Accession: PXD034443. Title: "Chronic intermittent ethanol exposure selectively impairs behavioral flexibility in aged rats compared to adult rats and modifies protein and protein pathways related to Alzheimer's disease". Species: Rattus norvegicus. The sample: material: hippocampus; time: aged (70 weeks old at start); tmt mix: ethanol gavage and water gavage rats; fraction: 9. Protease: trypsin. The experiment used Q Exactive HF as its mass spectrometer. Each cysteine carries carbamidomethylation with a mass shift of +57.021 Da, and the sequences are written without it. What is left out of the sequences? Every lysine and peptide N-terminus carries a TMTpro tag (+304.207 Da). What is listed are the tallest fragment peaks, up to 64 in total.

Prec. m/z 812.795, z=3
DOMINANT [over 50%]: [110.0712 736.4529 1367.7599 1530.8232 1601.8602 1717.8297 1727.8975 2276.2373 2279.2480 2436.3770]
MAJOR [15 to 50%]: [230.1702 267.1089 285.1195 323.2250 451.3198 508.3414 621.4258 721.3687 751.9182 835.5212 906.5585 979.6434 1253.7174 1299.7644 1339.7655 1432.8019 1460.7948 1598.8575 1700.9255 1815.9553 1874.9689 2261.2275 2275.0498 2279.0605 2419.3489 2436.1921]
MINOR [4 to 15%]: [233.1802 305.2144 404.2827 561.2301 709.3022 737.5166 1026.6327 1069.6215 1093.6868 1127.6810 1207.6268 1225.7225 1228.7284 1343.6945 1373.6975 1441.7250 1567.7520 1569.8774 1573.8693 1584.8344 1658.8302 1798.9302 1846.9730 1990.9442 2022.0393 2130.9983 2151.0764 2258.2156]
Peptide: KLENCNYAVDLGK (99%)
Chemical formula: C89[13C]21H181N21[15N]6O31S
Monoisotopic mass: 2435.3664 Da
Neutral mass: 2435.363 Da
Fragment annotation: 305.2144 -> whole tag; 451.3198 -> y1; 508.3414 -> y2; 621.4258 -> y3; 736.4529 -> y4; 737.5166 -> b1; 835.5212 -> y5; 906.5585 -> y6; 979.6434 -> b3; 1069.6215 -> y7; 1093.6868 -> b4; 1225.7225 -> a5; 1253.7174 -> b5; 1339.7655 -> a6; 1343.6945 -> y9; 1367.7599 -> b6; 1530.8232 -> b7; 1573.8693 -> a8; 1584.8344 -> b8-NH3; 1601.8602 -> b8; 1700.9255 -> b9; 1798.9302 -> b10-NH3; 1815.9553 -> b10; 2436.3770 -> parent